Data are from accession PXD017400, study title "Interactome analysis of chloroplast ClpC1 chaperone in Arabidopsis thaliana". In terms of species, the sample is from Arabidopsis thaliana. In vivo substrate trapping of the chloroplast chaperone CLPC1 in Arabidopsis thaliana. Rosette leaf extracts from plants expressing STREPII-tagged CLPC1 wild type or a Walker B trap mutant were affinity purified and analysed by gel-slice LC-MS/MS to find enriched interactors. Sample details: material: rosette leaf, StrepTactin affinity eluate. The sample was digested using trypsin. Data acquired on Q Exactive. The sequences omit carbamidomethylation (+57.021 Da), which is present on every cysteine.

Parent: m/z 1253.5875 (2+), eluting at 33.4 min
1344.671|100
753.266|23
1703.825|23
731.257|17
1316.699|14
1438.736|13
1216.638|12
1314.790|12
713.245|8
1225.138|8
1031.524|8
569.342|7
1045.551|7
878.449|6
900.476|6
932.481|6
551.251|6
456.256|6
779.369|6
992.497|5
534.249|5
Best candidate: DALRLPSFMGQQPFDTASYYAQ (0.90)
Modified residues: none
Calculated monoisotopic mass: 2505.1635 Da
Precursor mass error: -1.2 ppm
Neutral mass: 2505.160 Da
Peptide ends: one end was not made by the enzyme
Labelled peaks: b4 456.26 | b5 569.34 | b8 900.48 | b9 1031.52 | b11 1216.64 | b12 1344.67 | b15 1703.83